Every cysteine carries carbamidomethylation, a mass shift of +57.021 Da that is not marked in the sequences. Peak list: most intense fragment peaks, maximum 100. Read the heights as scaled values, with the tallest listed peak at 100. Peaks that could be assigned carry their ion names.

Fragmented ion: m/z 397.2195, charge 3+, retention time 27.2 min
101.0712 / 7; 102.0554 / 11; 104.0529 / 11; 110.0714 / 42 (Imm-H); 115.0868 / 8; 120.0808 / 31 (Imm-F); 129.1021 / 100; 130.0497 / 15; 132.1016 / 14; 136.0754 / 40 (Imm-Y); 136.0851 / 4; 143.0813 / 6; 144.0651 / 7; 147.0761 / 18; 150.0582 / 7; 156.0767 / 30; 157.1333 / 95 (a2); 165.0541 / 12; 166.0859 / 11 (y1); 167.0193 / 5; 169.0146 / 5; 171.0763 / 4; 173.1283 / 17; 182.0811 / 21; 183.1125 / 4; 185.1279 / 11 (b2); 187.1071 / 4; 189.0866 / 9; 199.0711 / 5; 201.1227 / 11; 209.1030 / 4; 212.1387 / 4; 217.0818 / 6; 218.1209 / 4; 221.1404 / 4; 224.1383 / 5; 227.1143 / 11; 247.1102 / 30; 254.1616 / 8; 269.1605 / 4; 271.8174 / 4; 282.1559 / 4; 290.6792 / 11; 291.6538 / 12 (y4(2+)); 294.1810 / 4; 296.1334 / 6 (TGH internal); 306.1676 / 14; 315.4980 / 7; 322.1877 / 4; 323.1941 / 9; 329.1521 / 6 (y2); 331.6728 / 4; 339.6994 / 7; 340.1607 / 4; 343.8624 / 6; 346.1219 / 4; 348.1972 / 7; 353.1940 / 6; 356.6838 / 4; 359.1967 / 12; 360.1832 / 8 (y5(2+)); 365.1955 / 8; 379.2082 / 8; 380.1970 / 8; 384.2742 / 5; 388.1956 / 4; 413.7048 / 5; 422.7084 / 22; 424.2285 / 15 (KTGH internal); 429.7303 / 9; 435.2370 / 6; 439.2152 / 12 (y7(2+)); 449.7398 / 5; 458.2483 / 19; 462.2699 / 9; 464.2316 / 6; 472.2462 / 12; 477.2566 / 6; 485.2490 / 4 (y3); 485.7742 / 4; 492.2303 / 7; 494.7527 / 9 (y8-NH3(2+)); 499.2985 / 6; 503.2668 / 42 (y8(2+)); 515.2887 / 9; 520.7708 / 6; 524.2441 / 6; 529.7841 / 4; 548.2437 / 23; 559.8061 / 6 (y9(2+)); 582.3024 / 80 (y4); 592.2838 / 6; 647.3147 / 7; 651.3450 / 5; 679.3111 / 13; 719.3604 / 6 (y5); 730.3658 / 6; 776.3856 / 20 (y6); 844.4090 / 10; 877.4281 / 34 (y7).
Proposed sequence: AIKTGHPRYF
Assignment confidence: 0.99
Elemental formula: C56H84N16O13
Bond coverage: 9 of 9
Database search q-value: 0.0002
Source protein: Glutamate decarboxylase 2 (GAD2, Q05329)
Position in protein: 170-179
Taxon: Homo sapiens
Measured neutral mass: 1188.637 Da

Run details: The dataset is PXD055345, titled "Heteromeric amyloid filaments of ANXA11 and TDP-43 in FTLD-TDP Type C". Species: Homo sapiens. Conditions of this sample: material: prefrontal cortex, sarkosyl-insoluble filament extract; clinical group: FTLD-TDP type C; extract: sarkosyl-insoluble, chymotrypsin digest; fraction: 1. The digesting enzyme was chymotrypsin. Instrument: Q Exactive Plus; fragmentation: HCD.